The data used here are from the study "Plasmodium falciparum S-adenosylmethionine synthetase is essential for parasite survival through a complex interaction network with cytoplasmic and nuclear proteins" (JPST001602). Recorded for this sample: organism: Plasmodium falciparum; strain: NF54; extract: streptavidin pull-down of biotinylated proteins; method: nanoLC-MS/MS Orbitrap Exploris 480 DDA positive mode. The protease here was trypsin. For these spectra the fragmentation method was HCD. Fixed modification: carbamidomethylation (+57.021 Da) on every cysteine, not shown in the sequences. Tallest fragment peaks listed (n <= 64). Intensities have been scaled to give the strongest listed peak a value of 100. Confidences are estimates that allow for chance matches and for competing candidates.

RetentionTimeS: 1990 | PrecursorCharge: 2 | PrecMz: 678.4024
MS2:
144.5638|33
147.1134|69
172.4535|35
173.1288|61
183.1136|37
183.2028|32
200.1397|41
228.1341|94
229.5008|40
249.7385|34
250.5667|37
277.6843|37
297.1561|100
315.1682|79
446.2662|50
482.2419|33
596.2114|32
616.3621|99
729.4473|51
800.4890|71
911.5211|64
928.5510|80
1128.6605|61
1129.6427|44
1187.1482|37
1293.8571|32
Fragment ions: 147.1134: y1 | 200.1397: a2 | 228.1341: b2 | 297.1561: b3-H2O | 315.1682: b3 | 446.2662: y4 | 616.3621: y6 | 729.4473: y7 | 800.4890: y8 | 911.5211: y9-NH3 | 928.5510: y9 | 1128.6605: y11
ID: INSLQALGIEAVK (prob. 99%)
Modified residues: none; Formula: C60H106N16O19; Backbone bonds with an ion: 8 of 12; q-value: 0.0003; Measured neutral mass: 1354.790 Da; Order not shown by the fragments: I1-N2, G8-I9, E10-V12